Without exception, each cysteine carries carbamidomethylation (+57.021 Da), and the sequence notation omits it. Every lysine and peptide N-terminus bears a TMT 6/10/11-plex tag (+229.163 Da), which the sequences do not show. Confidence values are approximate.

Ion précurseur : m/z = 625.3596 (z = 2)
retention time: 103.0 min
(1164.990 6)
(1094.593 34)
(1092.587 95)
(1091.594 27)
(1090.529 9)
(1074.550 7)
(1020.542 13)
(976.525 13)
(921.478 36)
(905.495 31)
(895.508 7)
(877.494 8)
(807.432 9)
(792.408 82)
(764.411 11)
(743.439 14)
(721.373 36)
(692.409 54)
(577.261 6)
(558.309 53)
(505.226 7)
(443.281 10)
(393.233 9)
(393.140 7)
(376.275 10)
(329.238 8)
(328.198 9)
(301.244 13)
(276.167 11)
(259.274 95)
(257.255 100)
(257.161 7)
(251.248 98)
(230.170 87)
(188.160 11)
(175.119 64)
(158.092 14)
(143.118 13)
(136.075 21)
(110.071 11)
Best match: VNDYALAVR (0.99)
Molecular formula: C53[13C]4H93N14[15N]O16
Precursor mass error: +1.4 ppm
Backbone bonds with an ion: 8 of 8
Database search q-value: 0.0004
Organism: Mytilus galloprovincialis
Observed mass: 1248.705 Da
Order not fixed by the main ion series: none
Peaks accounted for: 136.075 imm(Y); 158.092 y1-NH3; 175.119 y1; 230.170 intact tag; 257.161 y2-NH3; 301.244 a1; 328.198 y3-NH3; 329.238 b1; 393.140 int NDY; 443.281 b2; 558.309 b3; 692.409 y6; 721.373 b4; 764.411 a5; 792.408 b5; 807.432 y7; 877.494 a6; 905.495 b6; 921.478 y8; 976.525 b7

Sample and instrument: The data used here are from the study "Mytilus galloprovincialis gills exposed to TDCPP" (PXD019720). The sample is from Mytilus galloprovincialis. Conditions of this sample: run type: fraction series; material: gills; mixed conditions: control, solvent control (acetone) and TDCPP 10 µg/L at 7 and 28 days; extract: high pH reversed-phase peptide fraction; fraction: fraction 3. Protease used: trypsin. Mass spectrometer used: LTQ Orbitrap Elite.